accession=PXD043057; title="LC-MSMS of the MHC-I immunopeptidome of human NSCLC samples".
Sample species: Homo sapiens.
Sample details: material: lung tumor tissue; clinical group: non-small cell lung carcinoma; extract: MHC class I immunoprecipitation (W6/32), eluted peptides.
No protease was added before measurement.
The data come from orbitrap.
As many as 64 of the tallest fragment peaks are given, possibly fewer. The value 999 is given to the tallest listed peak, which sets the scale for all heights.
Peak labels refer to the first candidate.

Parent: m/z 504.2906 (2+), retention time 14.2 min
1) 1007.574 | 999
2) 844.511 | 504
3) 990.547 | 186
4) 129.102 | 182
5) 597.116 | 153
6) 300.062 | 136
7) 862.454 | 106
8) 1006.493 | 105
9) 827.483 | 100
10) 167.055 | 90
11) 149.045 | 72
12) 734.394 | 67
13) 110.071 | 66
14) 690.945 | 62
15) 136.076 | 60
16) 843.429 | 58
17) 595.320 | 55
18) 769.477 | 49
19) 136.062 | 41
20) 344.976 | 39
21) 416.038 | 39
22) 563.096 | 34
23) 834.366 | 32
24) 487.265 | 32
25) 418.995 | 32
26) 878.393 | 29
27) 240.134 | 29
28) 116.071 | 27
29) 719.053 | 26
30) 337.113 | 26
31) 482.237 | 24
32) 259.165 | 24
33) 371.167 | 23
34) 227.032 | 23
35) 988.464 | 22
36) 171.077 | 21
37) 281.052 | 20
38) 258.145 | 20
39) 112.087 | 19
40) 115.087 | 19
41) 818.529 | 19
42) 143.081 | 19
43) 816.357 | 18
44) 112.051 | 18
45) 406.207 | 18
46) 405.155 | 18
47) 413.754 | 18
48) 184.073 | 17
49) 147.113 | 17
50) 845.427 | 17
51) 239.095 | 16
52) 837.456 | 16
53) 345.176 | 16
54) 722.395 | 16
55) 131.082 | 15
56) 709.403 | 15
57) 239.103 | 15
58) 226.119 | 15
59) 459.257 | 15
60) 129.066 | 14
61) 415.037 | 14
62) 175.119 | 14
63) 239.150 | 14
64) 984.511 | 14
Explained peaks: 112.09: immonium R-NH3, 136.08: immonium Y, 239.10: y2+, 239.15: b2-H2O+, 240.13: b2-NH3+, 413.75: b7++, 482.24: y4+, 595.32: y5+, 734.39: y6-NH3+, 769.48: b6+, 862.45: y7-NH3+, 1007.57: parent+
Proposed sequence: KQRISRGY (prob. 90%)
Elemental formula: C43H74N16O12
Calculated mass: 1006.5672 Da
Intensity explained: 36%
Bond coverage: 4 of 7
Neutral mass: 1006.567 Da